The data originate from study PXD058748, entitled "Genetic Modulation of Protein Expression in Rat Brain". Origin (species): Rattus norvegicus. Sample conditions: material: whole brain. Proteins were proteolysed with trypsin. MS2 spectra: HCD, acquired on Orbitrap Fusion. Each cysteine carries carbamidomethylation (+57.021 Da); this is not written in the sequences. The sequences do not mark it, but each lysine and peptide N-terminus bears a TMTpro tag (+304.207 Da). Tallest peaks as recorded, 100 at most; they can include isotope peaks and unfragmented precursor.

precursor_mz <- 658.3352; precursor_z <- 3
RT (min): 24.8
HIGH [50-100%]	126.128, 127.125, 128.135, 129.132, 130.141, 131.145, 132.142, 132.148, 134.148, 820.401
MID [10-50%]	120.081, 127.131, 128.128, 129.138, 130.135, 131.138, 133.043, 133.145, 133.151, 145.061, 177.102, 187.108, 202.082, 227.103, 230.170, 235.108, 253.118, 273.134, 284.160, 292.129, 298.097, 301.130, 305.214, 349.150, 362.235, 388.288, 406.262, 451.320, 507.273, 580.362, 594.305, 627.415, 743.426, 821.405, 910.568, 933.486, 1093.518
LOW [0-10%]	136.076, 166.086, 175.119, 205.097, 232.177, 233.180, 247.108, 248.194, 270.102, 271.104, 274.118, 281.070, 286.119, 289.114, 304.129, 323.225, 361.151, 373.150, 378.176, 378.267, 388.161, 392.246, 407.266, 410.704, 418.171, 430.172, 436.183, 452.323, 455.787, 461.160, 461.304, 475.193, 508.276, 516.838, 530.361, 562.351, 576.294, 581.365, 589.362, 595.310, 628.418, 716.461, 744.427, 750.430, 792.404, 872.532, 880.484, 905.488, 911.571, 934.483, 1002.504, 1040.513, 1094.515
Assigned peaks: 129.132 reporter, 126.128 reporter, 130.141 reporter, 131.145 reporter, 134.148 reporter, 127.125 reporter, 132.142 reporter, 128.135 reporter, 132.148 reporter, 820.401 b(5), 128.128 reporter, 131.138 reporter, 130.135 reporter, 133.151 reporter, 127.131 reporter, 133.145 reporter, 594.305 b(3), 451.320 y(1), 507.273 b(2), 580.362 y(2), 743.426 y(3), 305.214 intact tag, 129.138 reporter, 933.486 b(6), 821.405 b(5) M+1, 1093.518 b(7), 133.043 Imm-C(cam), 905.488 a(6), 744.427 y(3) M+1, 581.365 y(2) M+1, 792.404 a(5), 576.294 b(3)-H2O, 880.484 y(4), 1094.515 b(7) M+1, 392.246 b(1), 562.351 y(2)-H2O, 1040.513 y(5), 595.310 b(3) M+1, 136.076 Imm-Y, 508.276 b(2) M+1, 461.160 CHY internal, 430.172 HYE internal, 452.323 y(1) M+1, 934.483 b(6) M+1
Best match: SDSPEICHYEK (99%)
Modified residues: only the fixed ones; Formula: C73[13C]14H135N17[15N]4O28S; Mass error: -1.0 ppm; Bond coverage: 9 of 10; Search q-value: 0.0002; Source protein: Repulsive guidance molecule BMP co-receptor a (Rgma, D4A188); Position in protein: 140-150; Neutral mass: 1971.984 Da; Residues whose order the peaks leave open: P4-E5